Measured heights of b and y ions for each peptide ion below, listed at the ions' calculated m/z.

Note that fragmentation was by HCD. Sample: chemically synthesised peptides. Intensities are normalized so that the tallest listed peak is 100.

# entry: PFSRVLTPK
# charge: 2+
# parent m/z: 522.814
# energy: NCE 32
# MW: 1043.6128
147.113, 26.00 (y1)
244.166, 100.00 (y2)
245.128, 5.00 (b2)
294.169, 2.00 (b5(2+))
332.160, 2.00 (b3)
345.213, 11.00 (y3)
350.711, 6.00 (b6(2+))
401.235, 8.00 (b7(2+))
449.761, 7.00 (b8(2+))
474.287, 3.00 (y8(2+))
488.262, 6.00 (b4)
557.366, 2.00 (y5)
587.330, 4.00 (b5)
700.414, 23.00 (b6)
800.499, 15.00 (y7)
801.462, 70.02 (b7)
947.567, 14.00 (y8)
//

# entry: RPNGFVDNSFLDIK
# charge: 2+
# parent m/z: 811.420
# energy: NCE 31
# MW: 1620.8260
147.113, 35.01 (y1)
254.161, 5.00 (b2)
260.197, 53.32 (y2)
375.224, 18.33 (y3)
450.720, 3.33 (b8(2+))
488.308, 8.33 (y4)
494.236, 16.66 (b9(2+))
567.770, 5.00 (b10(2+))
572.294, 5.00 (b5)
624.312, 1.67 (b11(2+))
635.376, 3.33 (y5)
671.362, 10.00 (b6)
681.826, 8.33 (b12(2+))
786.389, 31.67 (b7)
836.451, 8.33 (y7)
900.432, 10.00 (b8)
951.478, 1.67 (y8)
987.464, 28.34 (b9)
1134.533, 25.00 (b10)
1247.617, 13.33 (b11)
1362.644, 100.00 (b12)
1475.728, 8.33 (b13)
//

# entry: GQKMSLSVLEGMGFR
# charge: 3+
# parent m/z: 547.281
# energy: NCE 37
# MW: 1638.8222
175.119, 21.00 (y1)
186.087, 2.00 (b2)
322.187, 5.00 (y2)
379.209, 21.00 (y3)
445.223, 2.00 (b4)
510.249, 11.00 (y4)
532.255, 6.00 (b5)
567.271, 100.00 (y5)
645.339, 8.00 (b6)
696.313, 79.00 (y6)
732.371, 20.00 (b7)
733.363, 8.00 (b14(2+))
809.397, 35.01 (y7)
831.439, 12.00 (b8)
908.466, 3.00 (y8)
995.498, 2.00 (y9)
//

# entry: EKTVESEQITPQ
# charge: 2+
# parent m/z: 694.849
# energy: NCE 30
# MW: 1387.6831
147.076, 14.00 (y1)
244.129, 100.00 (y2)
258.145, 2.00 (b2)
345.177, 11.00 (y3)
359.193, 1.00 (b3)
587.304, 3.00 (b5)
630.328, 4.00 (y11(2+))
803.378, 1.00 (b7)
931.437, 4.00 (y8)
1044.521, 6.00 (b9)
1145.568, 11.00 (b10)
//

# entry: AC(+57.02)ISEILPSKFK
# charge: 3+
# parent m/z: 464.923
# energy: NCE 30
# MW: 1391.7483
147.113, 4.00 (y1)
232.075, 26.00 (b2)
294.181, 6.00 (y2)
303.684, 22.00 (y5(2+))
345.159, 9.00 (b3)
360.226, 3.00 (y6(2+))
422.276, 5.00 (y3)
432.191, 2.00 (b4)
509.308, 11.00 (y4)
524.805, 7.00 (y9(2+))
561.234, 15.00 (b5)
581.348, 5.00 (y10(2+))
606.361, 100.00 (y5)
661.363, 2.00 (y11(2+))
674.318, 7.00 (b6)
719.445, 18.01 (y6)
832.529, 9.00 (y7)
961.572, 4.00 (y8)
1048.604, 12.00 (y9)
//

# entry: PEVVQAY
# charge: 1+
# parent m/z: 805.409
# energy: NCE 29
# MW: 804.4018
182.081, 5.00 (y1)
227.103, 29.00 (b2)
326.171, 100.00 (b3)
381.177, 29.00 (y3)
425.239, 60.99 (b4)
480.245, 16.00 (y4)
553.298, 62.99 (b5)
579.314, 7.00 (y5)
624.335, 77.00 (b6)
//

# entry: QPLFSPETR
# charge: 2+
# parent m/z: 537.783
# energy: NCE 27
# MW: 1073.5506
175.119, 3.33 (y1)
251.635, 3.33 (y4(2+))
276.167, 26.66 (y2)
295.151, 3.33 (y5(2+))
339.203, 3.33 (b3)
368.685, 3.33 (y6(2+))
405.209, 1.67 (y3)
425.227, 5.00 (y7(2+))
473.753, 5.00 (y8(2+))
502.262, 83.35 (y4)
589.294, 100.00 (y5)
736.362, 31.67 (y6)
849.446, 26.66 (y7)
//

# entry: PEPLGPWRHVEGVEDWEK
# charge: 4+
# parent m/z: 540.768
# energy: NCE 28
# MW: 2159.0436
147.113, 9.78 (y1)
227.103, 38.04 (b2)
276.155, 3.26 (y2)
357.523, 2.17 (b9(3+))
390.545, 3.26 (b10(3+))
433.560, 18.48 (b11(3+))
452.567, 9.78 (b12(3+))
462.235, 13.05 (y3)
485.589, 3.26 (b13(3+))
494.261, 3.26 (b5)
528.604, 2.17 (b14(3+))
535.780, 26.10 (b9(2+))
545.756, 2.17 (y9(2+))
556.271, 3.26 (y13(3+))
566.946, 5.44 (b15(3+))
575.278, 6.52 (y14(3+))
577.262, 10.87 (y4)
585.314, 7.61 (b10(2+))
612.972, 3.26 (y15(3+))
645.323, 100.00 (y16(3+))
649.836, 5.44 (b11(2+))
678.346, 19.57 (b12(2+))
692.336, 1.09 (y11(2+))
706.304, 25.00 (y5)
727.881, 4.35 (b13(2+))
785.376, 2.17 (y12(2+))
792.402, 2.17 (b14(2+))
805.373, 3.26 (y6)
833.902, 4.35 (y13(2+))
849.915, 7.61 (b15(2+))
862.394, 47.83 (y7)
918.955, 7.61 (y15(2+))
942.955, 3.26 (b16(2+))
991.437, 7.61 (y8)
//

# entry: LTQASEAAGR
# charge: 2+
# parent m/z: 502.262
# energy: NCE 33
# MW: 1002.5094
175.119, 9.00 (y1)
215.139, 12.00 (b2)
232.140, 6.00 (y2)
295.648, 2.00 (y6(2+))
303.178, 8.00 (y3)
343.198, 4.00 (b3)
374.215, 22.00 (y4)
395.196, 5.00 (y8(2+))
414.235, 3.00 (b4)
445.720, 2.00 (y9(2+))
503.257, 14.00 (y5)
590.289, 56.01 (y6)
661.326, 100.00 (y7)
789.385, 42.99 (y8)
890.433, 18.99 (y9)
//

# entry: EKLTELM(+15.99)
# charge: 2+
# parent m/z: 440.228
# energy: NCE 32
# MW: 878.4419
166.053, 100.00 (y1)
258.145, 7.00 (b2)
279.137, 20.00 (y2)
371.229, 10.00 (b3)
472.277, 3.00 (b4)
601.319, 7.00 (b5)
714.403, 5.00 (b6)
//

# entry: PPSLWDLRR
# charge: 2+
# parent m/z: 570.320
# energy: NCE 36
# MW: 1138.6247
175.119, 56.98 (y1)
195.113, 7.00 (b2)
280.169, 7.00 (y4(2+))
282.145, 10.00 (b3)
395.229, 8.00 (b4)
429.751, 2.00 (y6(2+))
444.304, 20.00 (y3)
473.267, 12.00 (y7(2+))
483.264, 2.00 (b8(2+))
521.793, 100.00 (y8(2+))
559.331, 5.00 (y4)
581.308, 3.00 (b5)
696.335, 22.00 (b6)
745.410, 5.00 (y5)
945.526, 5.00 (y7)
965.520, 11.00 (b8)
1042.579, 10.00 (y8)
//